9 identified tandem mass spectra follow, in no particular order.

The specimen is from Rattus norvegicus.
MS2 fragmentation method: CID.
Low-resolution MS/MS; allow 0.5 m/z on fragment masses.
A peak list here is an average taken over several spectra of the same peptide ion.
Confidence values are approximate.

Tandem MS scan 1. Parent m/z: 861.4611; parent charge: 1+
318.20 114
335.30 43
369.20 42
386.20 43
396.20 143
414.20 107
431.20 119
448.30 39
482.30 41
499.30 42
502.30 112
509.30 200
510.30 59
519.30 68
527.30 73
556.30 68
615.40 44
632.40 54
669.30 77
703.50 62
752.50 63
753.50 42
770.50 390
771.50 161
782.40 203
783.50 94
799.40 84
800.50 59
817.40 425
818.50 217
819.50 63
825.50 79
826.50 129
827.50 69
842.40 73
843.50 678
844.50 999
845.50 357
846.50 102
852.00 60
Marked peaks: 318.20 y2-NH3; 396.20 b5-H2O; 414.20 b5; 431.20 y3-NH3; 502.30 y4-NH3; 509.30 b6-H2O; 510.30 b6-H2O isotope; 843.50 precursor-H2O; 844.50 precursor-NH3
Top candidate: GTAIAIC[Carbamidomethyl]R
Certainty: very strong, 99%

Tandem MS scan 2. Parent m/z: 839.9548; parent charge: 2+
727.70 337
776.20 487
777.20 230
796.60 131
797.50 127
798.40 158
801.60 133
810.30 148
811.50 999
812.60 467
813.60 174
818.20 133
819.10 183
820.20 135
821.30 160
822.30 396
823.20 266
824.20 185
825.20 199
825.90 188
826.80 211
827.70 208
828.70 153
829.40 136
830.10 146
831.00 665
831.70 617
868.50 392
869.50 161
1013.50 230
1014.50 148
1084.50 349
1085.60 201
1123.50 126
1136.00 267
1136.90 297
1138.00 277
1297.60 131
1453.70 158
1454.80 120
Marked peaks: 727.70 y13++; 776.20 y14++; 811.50 y6; 812.60 y6 isotope; 831.00 precursor-H2O++; 868.50 b9; 869.50 b9 isotope; 1013.50 y8; 1014.50 y8 isotope; 1084.50 y9; 1085.60 y9 isotope; 1123.50 b11-H2O; 1297.60 y11; 1453.70 y13; 1454.80 y13 isotope
Top candidate: KPGVNVASDWSIHLR
Certainty: strong, 90%

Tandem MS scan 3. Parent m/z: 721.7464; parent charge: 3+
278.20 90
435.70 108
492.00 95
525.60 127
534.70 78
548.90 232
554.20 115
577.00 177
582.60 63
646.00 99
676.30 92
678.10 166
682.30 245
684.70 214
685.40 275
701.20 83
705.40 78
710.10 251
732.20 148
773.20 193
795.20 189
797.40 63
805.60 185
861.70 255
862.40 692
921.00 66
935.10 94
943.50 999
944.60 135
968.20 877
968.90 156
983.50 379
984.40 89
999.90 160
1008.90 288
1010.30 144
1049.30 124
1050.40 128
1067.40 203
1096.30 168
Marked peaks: 492.00 b10++; 534.70 y9++; 548.90 b11++; 554.20 y4; 577.00 b12++; 682.30 y5; 684.70 b14++; 732.20 b15-H2O++; 773.20 b8; 795.20 y6; 805.60 b16++; 862.40 b17++; 943.50 b18++; 968.20 y18-H2O++ or y18-NH3++; 983.50 b10; 984.40 b10 isotope; 999.90 b19-H2O++; 1008.90 b19++; 1010.30 y8; 1049.30 y9-H2O; 1050.40 y9-NH3; 1067.40 y9; 1096.30 b11
Top candidate: LPPGPTPLPIIGNTLQIYMK
Certainty: strong, 90%

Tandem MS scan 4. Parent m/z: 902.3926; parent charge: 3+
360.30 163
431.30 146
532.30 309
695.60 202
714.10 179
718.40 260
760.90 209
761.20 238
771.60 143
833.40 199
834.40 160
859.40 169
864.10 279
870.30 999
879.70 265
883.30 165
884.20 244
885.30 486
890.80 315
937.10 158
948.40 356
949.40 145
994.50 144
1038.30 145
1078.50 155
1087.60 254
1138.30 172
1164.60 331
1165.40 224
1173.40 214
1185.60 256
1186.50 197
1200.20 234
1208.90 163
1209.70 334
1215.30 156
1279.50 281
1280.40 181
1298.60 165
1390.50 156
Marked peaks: 360.30 y4; 431.30 y5; 532.30 y6; 714.10 b11++ or y20+++; 718.40 y8; 761.20 y15++; 771.60 b12++; 833.40 y9; 879.70 b14++; 885.30 y17++; 937.10 b15++; 948.40 y10; 949.40 y10 isotope; 994.50 b16++; 1078.50 b18-H2O++; 1087.60 b18++; 1138.30 b19++; 1164.60 y12 or b20-H2O++; 1173.40 b20++; 1185.60 b9; 1186.50 b9 isotope; 1200.20 b21-H2O++; 1208.90 b21++; 1215.30 y22++; 1279.50 y13; 1280.40 y13 isotope; 1298.60 b10
Top candidate: IYC[Carbamidomethyl]EDKQTFLQDSEDDGETAAGGR
Certainty: very strong, 99%

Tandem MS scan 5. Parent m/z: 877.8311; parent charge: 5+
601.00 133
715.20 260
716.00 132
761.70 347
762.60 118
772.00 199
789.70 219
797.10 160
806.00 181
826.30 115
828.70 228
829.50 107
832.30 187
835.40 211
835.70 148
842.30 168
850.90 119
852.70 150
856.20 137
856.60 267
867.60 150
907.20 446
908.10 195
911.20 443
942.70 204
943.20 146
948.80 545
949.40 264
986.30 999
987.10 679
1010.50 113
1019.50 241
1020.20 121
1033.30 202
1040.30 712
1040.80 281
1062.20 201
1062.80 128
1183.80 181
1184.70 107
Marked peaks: 761.70 y13++; 789.70 y22+++; 797.10 y14++; 826.30 b8; 835.40 y23+++; 907.20 y16++; 911.20 y25+++; 948.80 y26+++; 986.30 y27+++ or y18++; 1010.50 b19++; 1019.50 y28+++; 1062.20 y29+++; 1183.80 y22++
Top candidate: NDPPMEAAGFTAQVIILNHPGQISAGYAPVLDC[Carbamidomethyl]HTAHIAC[Carbamidomethyl]K
Certainty: strong, 90%

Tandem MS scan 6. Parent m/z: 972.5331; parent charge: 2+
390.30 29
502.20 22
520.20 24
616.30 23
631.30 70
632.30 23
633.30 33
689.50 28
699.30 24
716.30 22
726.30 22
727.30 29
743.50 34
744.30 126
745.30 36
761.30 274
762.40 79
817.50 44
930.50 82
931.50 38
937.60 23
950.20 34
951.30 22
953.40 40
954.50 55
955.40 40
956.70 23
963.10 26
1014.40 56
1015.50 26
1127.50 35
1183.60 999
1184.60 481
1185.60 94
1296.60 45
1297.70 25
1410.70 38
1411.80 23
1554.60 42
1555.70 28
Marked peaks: 390.30 y3; 631.30 b5-NH3; 632.30 b5-NH3 isotope; 689.50 y6; 744.30 b6-NH3; 745.30 b6-NH3 isotope; 761.30 b6; 762.40 b6 isotope; 817.50 y7; 930.50 y8; 931.50 y8 isotope; 1014.40 b9; 1015.50 b9 isotope; 1127.50 b10; 1183.60 y11; 1184.60 y11 isotope; 1296.60 y12; 1297.70 y12 isotope; 1410.70 y13; 1411.80 y13 isotope
Top candidate: LQEYNIPGVIQSLVGWK
Certainty: strong, 90%

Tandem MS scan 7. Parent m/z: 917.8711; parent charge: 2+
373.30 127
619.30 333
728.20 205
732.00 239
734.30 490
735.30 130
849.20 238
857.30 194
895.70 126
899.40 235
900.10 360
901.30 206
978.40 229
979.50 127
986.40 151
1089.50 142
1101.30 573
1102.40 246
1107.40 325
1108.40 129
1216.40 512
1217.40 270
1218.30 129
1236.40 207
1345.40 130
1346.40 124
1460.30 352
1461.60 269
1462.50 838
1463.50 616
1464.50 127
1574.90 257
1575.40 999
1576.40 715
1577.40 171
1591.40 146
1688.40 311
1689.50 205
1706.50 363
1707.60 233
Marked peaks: 373.30 b3; 619.30 y5; 728.20 b6; 732.00 y12++; 734.30 y6; 735.30 y6 isotope; 849.20 y7; 857.30 b7; 978.40 y8; 979.50 y8 isotope; 986.40 b8; 1101.30 b9; 1102.40 b9 isotope; 1107.40 y9; 1108.40 y9 isotope; 1216.40 b10; 1217.40 b10 isotope; 1236.40 y10; 1345.40 b11; 1346.40 b11 isotope; 1460.30 b12; 1462.50 y12; 1463.50 y12 isotope; 1575.40 b13; 1576.40 b13 isotope; 1591.40 y13; 1688.40 b14; 1689.50 b14 isotope; 1706.50 y14; 1707.60 y14 isotope
Top candidate: KDEPEEEEDDEDDLK
Certainty: very strong, 99%

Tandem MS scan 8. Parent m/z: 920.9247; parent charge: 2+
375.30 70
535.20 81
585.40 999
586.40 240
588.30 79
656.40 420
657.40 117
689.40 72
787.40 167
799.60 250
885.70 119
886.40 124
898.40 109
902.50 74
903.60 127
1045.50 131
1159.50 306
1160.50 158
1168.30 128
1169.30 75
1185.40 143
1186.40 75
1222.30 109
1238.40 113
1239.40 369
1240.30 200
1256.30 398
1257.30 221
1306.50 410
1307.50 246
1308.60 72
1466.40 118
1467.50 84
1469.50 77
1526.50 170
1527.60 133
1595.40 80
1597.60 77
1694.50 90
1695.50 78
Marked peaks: 375.30 y3; 535.20 b5; 585.40 y5; 586.40 y5 isotope; 656.40 y6; 657.40 y6 isotope; 787.40 y7; 799.60 y14++; 898.40 y8-H2O; 1045.50 y9; 1159.50 y10; 1160.50 y10 isotope; 1168.30 b10-NH3; 1169.30 b10-NH3 isotope; 1185.40 b10; 1186.40 b10 isotope; 1238.40 b11-H2O; 1239.40 b11-NH3; 1240.30 b11-NH3 isotope; 1256.30 b11; 1257.30 b11 isotope; 1306.50 y11; 1307.50 y11 isotope; 1466.40 b13; 1467.50 b13 isotope; 1469.50 y12; 1526.50 y13; 1527.60 y13 isotope; 1595.40 b14; 1597.60 y14; 1694.50 b15; 1695.50 b15 isotope
Top candidate: NEAGYFNEEMAPIEVK
Certainty: very strong, 99%

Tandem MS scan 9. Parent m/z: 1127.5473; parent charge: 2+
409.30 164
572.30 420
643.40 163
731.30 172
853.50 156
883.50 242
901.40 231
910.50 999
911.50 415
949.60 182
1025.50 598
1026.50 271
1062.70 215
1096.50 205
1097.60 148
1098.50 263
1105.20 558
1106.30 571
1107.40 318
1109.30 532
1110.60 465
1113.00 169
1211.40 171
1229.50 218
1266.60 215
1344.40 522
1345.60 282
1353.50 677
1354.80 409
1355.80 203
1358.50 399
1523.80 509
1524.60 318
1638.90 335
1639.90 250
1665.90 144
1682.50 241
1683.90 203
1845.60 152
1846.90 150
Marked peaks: 409.30 y3; 572.30 y4; 643.40 y5; 731.30 b7; 853.50 y7; 883.50 b9-H2O; 901.40 b9; 910.50 y8; 911.50 y8 isotope; 1025.50 y9; 1026.50 y9 isotope; 1098.50 b11-H2O; 1211.40 b12-H2O; 1229.50 b12; 1266.60 y11; 1344.40 b13; 1345.60 b13 isotope; 1353.50 y12; 1523.80 y14; 1638.90 y15; 1639.90 y15 isotope; 1665.90 b17-NH3
Top candidate: GTTQEVDGLSQIDGPLAYFDK
Certainty: very strong, 99%